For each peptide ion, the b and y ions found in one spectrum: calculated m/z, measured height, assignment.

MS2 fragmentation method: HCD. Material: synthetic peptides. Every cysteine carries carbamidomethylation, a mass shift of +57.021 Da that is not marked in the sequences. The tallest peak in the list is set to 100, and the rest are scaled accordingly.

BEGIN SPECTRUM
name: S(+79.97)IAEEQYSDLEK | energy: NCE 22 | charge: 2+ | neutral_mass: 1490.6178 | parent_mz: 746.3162
147.113 / 19 [y(1)]
276.155 / 18 [y(2)]
281.090 / 44 [b(2)]
352.127 / 53 [b(3)]
389.239 / 12 [y(3)]
481.169 / 27 [b(4)]
504.266 / 21 [y(4)]
506.235 / 2 [y(8)++]
570.756 / 9 [y(9)++]
591.298 / 50 [y(5)]
606.275 / 57 [y(10)++]
610.212 / 12 [b(5)]
662.817 / 6 [y(11)++]
738.271 / 8 [b(6)]
754.362 / 69 [y(6)]
882.420 / 65 [y(7)]
901.334 / 8 [b(7)]
1011.463 / 100 [y(8)]
1140.505 / 99 [y(9)]
1211.543 / 92 [y(10)]
1345.520 / 2 [b(11)]
END SPECTRUM

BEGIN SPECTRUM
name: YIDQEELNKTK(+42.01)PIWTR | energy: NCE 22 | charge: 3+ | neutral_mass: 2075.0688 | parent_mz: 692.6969
277.155 / 14 [b(2)]
336.695 / 6 [y(5)++]
392.182 / 3 [b(3)]
421.748 / 1 [y(6)++]
462.246 / 2 [y(3)]
472.272 / 2 [y(7)++]
520.240 / 2 [b(4)]
536.319 / 1 [y(8)++]
593.341 / 4 [y(9)++]
617.801 / 2 [b(10)++]
649.283 / 2 [b(5)]
649.883 / 4 [y(10)++]
672.383 / 40 [y(5)]
702.854 / 10 [b(11)++]
714.404 / 9 [y(11)++]
778.325 / 2 [b(6)]
778.925 / 12 [y(12)++]
842.488 / 2 [y(6)]
842.954 / 9 [y(13)++]
900.468 / 100 [y(14)++]
900.962 / 52 [b(14)++]
943.536 / 2 [y(7)]
957.010 / 5 [y(15)++]
1234.595 / 2 [b(10)]
1404.701 / 1 [b(11)]
END SPECTRUM

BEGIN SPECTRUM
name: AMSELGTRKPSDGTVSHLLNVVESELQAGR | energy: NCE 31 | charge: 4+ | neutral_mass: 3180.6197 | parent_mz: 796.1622
175.119 / 30 [y(1)]
203.085 / 20 [b(2)]
232.140 / 9 [y(2)]
290.117 / 8 [b(3)]
303.178 / 36 [y(3)]
419.159 / 8 [b(4)]
431.236 / 19 [y(4)]
544.320 / 36 [y(5)]
585.621 / 22 [b(17)+++]
623.316 / 25 [b(18)+++]
637.314 / 14 [b(12)++]
661.011 / 17 [b(19)+++]
673.363 / 25 [y(6)]
675.352 / 5 [y(19)+++]
699.025 / 69 [b(20)+++]
732.048 / 31 [b(21)+++]
760.395 / 64 [y(7)]
765.883 / 5 [b(15)++]
779.412 / 14 [y(22)+++]
782.926 / 14 [y(14)++]
808.085 / 5 [b(23)+++]
809.399 / 27 [b(16)++]
831.445 / 5 [y(23)+++]
877.928 / 34 [b(17)++]
884.135 / 12 [y(25)+++]
889.437 / 100 [y(8)]
934.470 / 19 [b(18)++]
974.509 / 9 [b(9)]
988.506 / 88 [y(9)]
991.012 / 8 [b(19)++]
993.855 / 11 [y(28)+++]
1012.524 / 5 [y(19)++]
1037.535 / 9 [y(29)+++]
1048.034 / 22 [b(20)++]
1056.040 / 8 [y(20)++]
1071.562 / 11 [b(10)]
1087.574 / 20 [y(10)]
1097.568 / 12 [b(21)++]
1104.566 / 8 [y(21)++]
1147.102 / 6 [b(22)++]
1168.614 / 8 [y(22)++]
1201.617 / 44 [y(11)]
1314.701 / 25 [y(12)]
END SPECTRUM

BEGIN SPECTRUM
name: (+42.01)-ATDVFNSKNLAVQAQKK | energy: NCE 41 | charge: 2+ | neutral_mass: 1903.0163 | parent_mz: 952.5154
147.113 / 12 [y(1)]
215.103 / 24 [b(2)]
275.208 / 28 [y(2)]
330.130 / 100 [b(3)]
403.266 / 8 [y(3)]
429.198 / 55 [b(4)]
474.303 / 22 [y(4)]
576.266 / 11 [b(5)]
602.362 / 14 [y(5)]
701.430 / 12 [y(6)]
772.468 / 14 [y(7)]
885.552 / 4 [y(8)]
999.595 / 7 [y(9)]
1019.479 / 7 [b(9)]
1127.690 / 3 [y(10)]
1214.722 / 4 [y(11)]
END SPECTRUM

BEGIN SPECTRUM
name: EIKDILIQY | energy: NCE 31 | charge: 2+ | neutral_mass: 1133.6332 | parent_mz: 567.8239
182.081 / 56 [y(1)]
310.140 / 34 [y(2)]
356.716 / 4 [b(6)++]
371.229 / 13 [b(3)]
413.258 / 3 [b(7)++]
423.224 / 4 [y(3)]
486.256 / 12 [b(4)]
536.308 / 1 [y(4)]
599.340 / 43 [b(5)]
712.424 / 100 [b(6)]
825.508 / 44 [b(7)]
953.567 / 12 [b(8)]
END SPECTRUM

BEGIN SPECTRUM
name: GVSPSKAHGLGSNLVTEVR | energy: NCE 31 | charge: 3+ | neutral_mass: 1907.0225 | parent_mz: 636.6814
157.097 / 77 [b(2)]
175.119 / 16 [y(1)]
244.129 / 28 [b(3)]
274.187 / 45 [y(2)]
382.706 / 6 [b(8)++]
403.230 / 11 [y(3)]
411.217 / 18 [b(9)++]
459.256 / 2 [y(8)++]
467.759 / 7 [b(10)++]
496.270 / 5 [b(11)++]
504.278 / 86 [y(4)]
539.786 / 5 [b(12)++]
556.309 / 3 [b(6)]
572.820 / 2 [y(11)++]
596.807 / 18 [b(13)++]
603.346 / 88 [y(5)]
627.346 / 4 [b(7)]
641.349 / 15 [y(12)++]
653.349 / 15 [b(14)++]
676.868 / 7 [y(13)++]
702.883 / 3 [b(15)++]
716.430 / 26 [y(6)]
740.915 / 13 [y(14)++]
764.405 / 6 [b(8)]
784.431 / 25 [y(15)++]
817.928 / 3 [b(17)++]
821.426 / 4 [b(9)]
830.473 / 22 [y(7)]
832.958 / 100 [y(16)++]
867.463 / 13 [b(18)++]
876.474 / 98 [y(17)++]
917.505 / 17 [y(8)]
934.510 / 2 [b(10)]
974.527 / 54 [y(9)]
991.532 / 2 [b(11)]
1078.564 / 1 [b(12)]
1087.611 / 11 [y(10)]
1144.632 / 31 [y(11)]
1192.607 / 2 [b(13)]
1281.691 / 13 [y(12)]
1352.728 / 7 [y(13)]
END SPECTRUM